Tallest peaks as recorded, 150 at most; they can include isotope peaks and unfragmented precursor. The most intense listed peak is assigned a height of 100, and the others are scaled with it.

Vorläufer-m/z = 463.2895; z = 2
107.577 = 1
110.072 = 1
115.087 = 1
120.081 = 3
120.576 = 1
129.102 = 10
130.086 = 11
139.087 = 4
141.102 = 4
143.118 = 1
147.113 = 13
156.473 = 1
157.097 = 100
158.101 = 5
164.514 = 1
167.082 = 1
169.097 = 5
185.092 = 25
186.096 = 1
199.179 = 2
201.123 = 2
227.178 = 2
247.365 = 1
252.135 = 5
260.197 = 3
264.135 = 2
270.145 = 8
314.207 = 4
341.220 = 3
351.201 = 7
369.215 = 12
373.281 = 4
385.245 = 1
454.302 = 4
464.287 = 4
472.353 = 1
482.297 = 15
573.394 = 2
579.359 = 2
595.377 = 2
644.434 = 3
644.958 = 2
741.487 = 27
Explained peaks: y1 +K 147.113 | y2 +I 260.197 | y3 +L 373.281 | y4 +V 472.353 | y5 +T 573.394 | y6 +A 644.434 | y7 +P 741.487 | b2 +SP 185.092 | y1-H2O 129.102 | y1-NH3 130.086 | y6-NH3++ 314.207 | b2-H2O 167.082 | b3-H2O 264.135 | a2 157.097 | internal PA-CO 141.102 | internal PA 169.097 | internal LI-CO 199.179 | internal TV 201.123 | internal LI 227.178 | internal PAT-H2O 252.135 | internal PAT 270.145 | internal PATV 369.215 | internal ATVL 385.245 | internal PATVL 482.297 | a2 13C 158.101 | b2 13C 186.096
Best candidate: SPPATVLIK 0.99
Calculated monoisotopic mass: 924.5644 Da
Error: +0.0 ppm
Bond coverage: 7 of 8
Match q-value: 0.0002
Species: Cupriavidus necator
Order not fixed by the main ion series: S1-P2

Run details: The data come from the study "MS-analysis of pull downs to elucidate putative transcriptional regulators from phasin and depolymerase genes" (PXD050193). The sample analysed here came from Cupriavidus necator H16. Sample details: strain: Re2058/pCB113 (derived from H16); material: promoter pull-down eluate from crude protein extract; medium: mineral salts medium with canola oil and urea; treatment: promoter DNA pull-down. Digestion enzyme: trypsin. Spectra were acquired on Q Exactive HF. Peaks come from MaxQuant's processed lists, in which most multiply charged fragments are given as 1+.